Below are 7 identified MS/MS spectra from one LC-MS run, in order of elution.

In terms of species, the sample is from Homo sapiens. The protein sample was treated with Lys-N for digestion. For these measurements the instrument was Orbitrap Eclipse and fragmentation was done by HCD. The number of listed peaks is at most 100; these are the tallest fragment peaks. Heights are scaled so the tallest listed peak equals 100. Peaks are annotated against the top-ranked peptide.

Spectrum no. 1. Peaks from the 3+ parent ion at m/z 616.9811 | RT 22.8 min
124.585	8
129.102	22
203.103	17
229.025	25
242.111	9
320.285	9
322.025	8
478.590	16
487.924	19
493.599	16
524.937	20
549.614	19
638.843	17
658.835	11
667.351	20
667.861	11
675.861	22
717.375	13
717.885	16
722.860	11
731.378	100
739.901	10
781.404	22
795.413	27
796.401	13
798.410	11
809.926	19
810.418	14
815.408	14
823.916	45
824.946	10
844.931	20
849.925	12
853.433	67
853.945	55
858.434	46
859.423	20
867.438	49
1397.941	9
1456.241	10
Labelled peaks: y_2 at 203.103; b_11^2 at 638.843; b_12^2 at 667.351; b_13^2 at 731.378; b_14^2 at 795.413; b_15^2 at 823.916; b_16^2 at 867.438; y_3-H2O at 242.111; b_6-NH3 at 717.375; b_12-NH3^2 at 658.835; b_13-NH3^2 at 722.860; b_15-NH3^2 at 815.408; b_16-H2O^2 at 858.434
Match: KRQSAYERSLGGQQGSP 90%

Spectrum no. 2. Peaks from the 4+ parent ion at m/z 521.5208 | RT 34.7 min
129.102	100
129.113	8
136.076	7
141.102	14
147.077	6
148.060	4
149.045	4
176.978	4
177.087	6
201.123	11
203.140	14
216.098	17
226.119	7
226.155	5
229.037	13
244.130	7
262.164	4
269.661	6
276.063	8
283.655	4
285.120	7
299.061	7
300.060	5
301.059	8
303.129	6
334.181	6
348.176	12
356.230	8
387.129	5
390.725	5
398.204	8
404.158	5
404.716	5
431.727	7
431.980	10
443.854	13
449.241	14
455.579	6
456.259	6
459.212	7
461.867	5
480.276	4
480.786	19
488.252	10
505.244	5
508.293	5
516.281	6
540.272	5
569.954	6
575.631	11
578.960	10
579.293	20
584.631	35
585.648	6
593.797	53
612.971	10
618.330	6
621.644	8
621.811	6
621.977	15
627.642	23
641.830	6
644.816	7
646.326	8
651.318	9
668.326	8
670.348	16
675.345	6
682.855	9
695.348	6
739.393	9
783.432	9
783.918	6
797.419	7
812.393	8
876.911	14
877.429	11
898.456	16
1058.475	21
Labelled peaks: y_2 at 203.140; y_5 at 540.272; y_6 at 668.326; y_8^2 at 449.241; y_14^2 at 783.918; b_3 at 404.158; b_10^2 at 593.797; b_15^3 at 584.631; b_16^3 at 627.642; y_4-H2O^2 at 226.119; y_6-NH3 at 651.318; b_3-NH3 at 387.129; internal PTRTVD at 670.348; imm. R at 129.113
Match: KC[Carbamidomethyl]DLPTRTVDTKQAHELA 90%

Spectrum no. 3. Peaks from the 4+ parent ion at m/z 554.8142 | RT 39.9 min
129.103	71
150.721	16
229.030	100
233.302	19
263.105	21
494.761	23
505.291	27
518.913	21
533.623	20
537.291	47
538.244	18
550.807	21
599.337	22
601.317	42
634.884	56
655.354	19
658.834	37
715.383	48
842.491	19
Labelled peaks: y_10^2 at 537.291; y_11^2 at 601.317; y_12^2 at 658.834; y_13^2 at 715.383; b_2^2 at 129.103; y_6-NH3 at 655.354
Match: KKRNFILDQTNVSAAAQRR 90%

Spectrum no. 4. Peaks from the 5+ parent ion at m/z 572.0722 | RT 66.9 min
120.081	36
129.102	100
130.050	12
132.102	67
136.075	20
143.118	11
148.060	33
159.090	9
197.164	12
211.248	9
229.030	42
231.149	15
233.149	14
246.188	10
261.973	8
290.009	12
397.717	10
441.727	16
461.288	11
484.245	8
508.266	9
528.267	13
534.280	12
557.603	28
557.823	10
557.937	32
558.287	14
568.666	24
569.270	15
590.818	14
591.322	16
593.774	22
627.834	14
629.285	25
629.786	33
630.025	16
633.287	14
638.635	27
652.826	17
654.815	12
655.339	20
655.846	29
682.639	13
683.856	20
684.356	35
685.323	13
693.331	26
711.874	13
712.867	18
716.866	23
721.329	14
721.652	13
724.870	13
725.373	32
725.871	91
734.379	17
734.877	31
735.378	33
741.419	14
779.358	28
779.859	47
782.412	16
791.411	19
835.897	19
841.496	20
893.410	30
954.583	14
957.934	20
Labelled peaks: y_9^2 at 629.285; y_10^2 at 693.331; y_12^2 at 779.358; y_13^2 at 835.897; y_14^2 at 893.410; y_15^2 at 957.934; y_16^3 at 682.639; b_10^2 at 593.774; b_15^3 at 557.603; b_4-NH3 at 461.288; b_4-NH3^2 at 231.149; b_7-NH3^2 at 397.717; parent-NH3^5 at 568.666; imm. F at 120.081; imm. Y at 136.075; imm. W at 159.090; b_15^3 13C at 557.937; y_9^2 13C at 629.786; y_12^2 13C at 779.859
Match: KIVHAFDMEDLGDKAVYC[Carbamidomethyl]RC[Carbamidomethyl]WRS 90%

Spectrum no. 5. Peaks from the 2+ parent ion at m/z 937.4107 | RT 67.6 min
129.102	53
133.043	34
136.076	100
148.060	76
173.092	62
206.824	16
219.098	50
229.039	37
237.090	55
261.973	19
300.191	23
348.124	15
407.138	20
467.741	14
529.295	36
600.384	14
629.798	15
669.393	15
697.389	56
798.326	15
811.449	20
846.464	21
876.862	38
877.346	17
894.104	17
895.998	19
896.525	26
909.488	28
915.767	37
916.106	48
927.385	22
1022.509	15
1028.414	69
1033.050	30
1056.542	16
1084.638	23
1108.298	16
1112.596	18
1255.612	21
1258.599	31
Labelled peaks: y_2 at 237.090; b_5 at 529.295; b_7 at 697.389; b_10 at 1056.542; b_12 at 1258.599; b_12^2 at 629.798; y_2-CH4SO at 173.092; y_3-H2O at 348.124; a_7 at 669.393; imm. Y at 136.076
Match: KLSAEPAPDFSDYSEM[Oxidation]A 90%

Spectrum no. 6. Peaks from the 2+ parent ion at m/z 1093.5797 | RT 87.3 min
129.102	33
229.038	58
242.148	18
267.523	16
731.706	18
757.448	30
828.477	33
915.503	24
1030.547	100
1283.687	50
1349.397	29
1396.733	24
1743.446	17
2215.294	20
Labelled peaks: b_7 at 757.448; b_8 at 828.477; b_9 at 915.503; b_10 at 1030.547; b_13 at 1283.687; internal LQ at 242.148
Match: KLLSDTVASDPGVLQEQLATT 90%

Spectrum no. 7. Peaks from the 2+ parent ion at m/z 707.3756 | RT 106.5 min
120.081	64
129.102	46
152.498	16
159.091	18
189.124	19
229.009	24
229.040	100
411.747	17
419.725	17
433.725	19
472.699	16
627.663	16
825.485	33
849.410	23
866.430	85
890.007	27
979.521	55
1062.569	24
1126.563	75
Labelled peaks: y_2 at 189.124; b_7 at 866.430; b_7^2 at 433.725; b_8 at 979.521; b_9 at 1126.563; b_7-NH3 at 849.410; b_9-CH4SO at 1062.569; imm. F at 120.081
Match: KLTDFNFLM[Oxidation]VLG 90%